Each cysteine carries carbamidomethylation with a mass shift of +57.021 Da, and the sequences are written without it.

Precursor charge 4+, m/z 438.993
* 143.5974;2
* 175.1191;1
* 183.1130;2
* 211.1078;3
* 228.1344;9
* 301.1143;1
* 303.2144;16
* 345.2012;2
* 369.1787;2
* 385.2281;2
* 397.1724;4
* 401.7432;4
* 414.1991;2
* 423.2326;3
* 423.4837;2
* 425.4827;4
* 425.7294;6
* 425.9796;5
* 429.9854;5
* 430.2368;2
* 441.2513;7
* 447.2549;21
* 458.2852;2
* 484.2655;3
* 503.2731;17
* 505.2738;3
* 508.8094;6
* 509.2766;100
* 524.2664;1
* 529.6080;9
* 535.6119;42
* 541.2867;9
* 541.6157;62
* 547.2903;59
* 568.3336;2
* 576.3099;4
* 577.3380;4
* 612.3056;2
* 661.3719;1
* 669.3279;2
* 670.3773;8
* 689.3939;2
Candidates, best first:
1) INGEWHTIILASDKR - 99%
Bonds covered: 12 of 14 | Observed mass: 1751.943 Da
Fragment ions:
143.5974	y2-NH3++
175.1191	y1
211.1078	b2-NH3
228.1344	b2
301.1143	int NGE
303.2144	y2
345.2012	y6++
385.2281	y10+++
397.1724	b4-NH3
401.7432	y7++
414.1991	b4
447.2549	y11+++
458.2852	y8++
505.2738	y4
508.8094	y9++
509.2766	y13+++
524.2664	b9-NH3++
547.2903	y14+++
568.3336	y10-H2O++
576.3099	y5
577.3380	y10++
661.3719	y11-H2O++
670.3773	y11++
689.3939	y6

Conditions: The specimen is from Mus musculus. Experimental condition: genotype: humanized sickle cell disease (Townes); material: urinary exosomes. The peptides come from proteins digested with trypsin. The spectra come from LTQ Orbitrap, and fragmentation was by CID.